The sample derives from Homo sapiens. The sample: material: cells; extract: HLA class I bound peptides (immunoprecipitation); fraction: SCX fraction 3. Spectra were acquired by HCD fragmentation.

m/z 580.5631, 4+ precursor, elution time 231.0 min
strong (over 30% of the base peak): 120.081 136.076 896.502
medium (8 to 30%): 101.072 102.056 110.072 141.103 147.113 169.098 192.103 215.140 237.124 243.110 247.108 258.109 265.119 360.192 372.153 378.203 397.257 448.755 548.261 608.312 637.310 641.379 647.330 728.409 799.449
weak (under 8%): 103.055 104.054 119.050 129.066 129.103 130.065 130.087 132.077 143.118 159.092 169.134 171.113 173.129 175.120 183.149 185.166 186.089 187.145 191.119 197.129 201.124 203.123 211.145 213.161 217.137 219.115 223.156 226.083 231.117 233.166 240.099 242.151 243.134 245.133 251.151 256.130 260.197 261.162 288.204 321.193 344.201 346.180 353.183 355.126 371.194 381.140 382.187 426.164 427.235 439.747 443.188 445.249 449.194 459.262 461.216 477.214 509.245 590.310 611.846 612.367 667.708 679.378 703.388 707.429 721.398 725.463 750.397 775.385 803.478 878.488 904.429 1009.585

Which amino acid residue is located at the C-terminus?
Lysine (K).

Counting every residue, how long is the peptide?
The peptide is 20 residues long.

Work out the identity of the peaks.
147.113: y_1, 260.197: y_2, 397.257: y_3, 641.379: y_5, 321.193: y_5^2, 728.409: y_6, 799.449: y_7, 896.502: y_8, 448.755: y_8^2, 1009.585: y_9, 265.119: b_2, 378.203: b_3, 509.245: b_4, 608.312: b_5, 721.398: b_6, 129.103: y_1-18, 130.087: y_1-17, 878.488: y_8-18, 439.747: y_8-18^2, 247.108: b_2-18, 360.192: b_3-18, 703.388: b_6-18, 237.124: a_2, 141.103: int. PA-28, 169.098: int. PA, 183.149: int. IP-28, 185.166: int. VL-28, 186.089: int. AN, 187.145: int. TI-28, 191.119: int. FA-28, 197.129: int. TI-18, 203.123: int. MV-28, 211.145: int. IP, 213.161: int. VL, 215.140: int. TI, 217.137: int. IM-28, 219.115: int. FA, 223.156: int. HI-28, 231.117: int. MV, 233.166: int. LF-28, 240.099: int. QE-18, 243.110: int. NQ, 243.134: int. EI, 245.133: int. IM, 251.151: int. HI, 256.130: int. PAS, 258.109: int. QE, 261.162: int. LF, 344.201: int. IMV, 346.180: int. TIM, 353.183: int. PASP, 371.194: int. QEI, 372.153: int. NQE, 382.187: int. PFH, 443.188: int. ANQE, 445.249: int. TIMV, 461.216: int. FANQ, 637.310: int. PASPFH, 101.072: imm Q, 102.056: imm E, 104.054: imm M, 110.072: imm H, 120.081: imm F, 136.076: imm Y

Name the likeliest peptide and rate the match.
YTIMVLFANQEIPASPFHIK 99%

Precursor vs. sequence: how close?
The m/z should be 580.5606 in theory, so the error is +4.3 ppm.

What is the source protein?
Filamin-C (FLNC, Q14315), residues 841 to 860.